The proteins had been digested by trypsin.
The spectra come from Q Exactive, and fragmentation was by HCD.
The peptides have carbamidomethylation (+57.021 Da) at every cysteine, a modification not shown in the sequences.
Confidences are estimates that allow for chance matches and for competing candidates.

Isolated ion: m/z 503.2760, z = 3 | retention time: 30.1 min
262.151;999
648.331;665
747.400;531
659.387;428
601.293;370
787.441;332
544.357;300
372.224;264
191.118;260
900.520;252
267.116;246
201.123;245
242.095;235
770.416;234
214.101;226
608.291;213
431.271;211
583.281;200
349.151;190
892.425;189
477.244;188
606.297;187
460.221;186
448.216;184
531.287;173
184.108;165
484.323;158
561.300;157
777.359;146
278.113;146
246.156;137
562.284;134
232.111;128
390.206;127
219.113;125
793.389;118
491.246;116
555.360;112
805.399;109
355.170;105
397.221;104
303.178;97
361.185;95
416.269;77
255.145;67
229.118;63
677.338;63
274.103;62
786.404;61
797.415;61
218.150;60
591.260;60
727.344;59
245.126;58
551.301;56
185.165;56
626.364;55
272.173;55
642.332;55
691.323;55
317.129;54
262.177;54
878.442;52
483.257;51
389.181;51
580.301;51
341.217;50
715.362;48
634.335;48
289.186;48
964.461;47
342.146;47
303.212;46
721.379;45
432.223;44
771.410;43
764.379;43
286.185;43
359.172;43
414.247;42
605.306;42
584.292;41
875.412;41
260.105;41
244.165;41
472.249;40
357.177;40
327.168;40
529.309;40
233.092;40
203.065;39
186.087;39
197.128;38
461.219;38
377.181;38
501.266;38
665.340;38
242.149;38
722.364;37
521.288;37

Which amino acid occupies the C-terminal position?
Lysine, i.e. K.

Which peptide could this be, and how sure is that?
KYNAMLQDIQRK
ID confidence: 0.99

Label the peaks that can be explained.
286.19: y(2)-NH3+
303.21: y(2)+
317.13: NAM internal
349.15: YNA internal
357.18: LQD internal
361.19: b(6)++
389.18: b(3)-NH3+
414.25: y(3)-NH3+
431.27: y(3)+
460.22: b(4)-NH3+
477.24: b(4)+
544.36: y(4)+
591.26: b(5)-NH3+
608.29: b(5)+
659.39: y(5)+
721.38: b(6)+
770.42: y(6)-NH3+
787.44: y(6)+
900.52: y(7)+
964.46: b(8)+

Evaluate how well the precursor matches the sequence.
That is an error of +5.6 ppm, since the calculated m/z is 503.2732.

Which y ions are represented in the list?
y2, y3, y4, y5, y6 and y7.

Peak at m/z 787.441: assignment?
The ion y(6)+ accounts for m/z 787.441: the last 6 residues (QDIQRK), charge 1+.

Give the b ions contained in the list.
b4, b5, b6 and b8.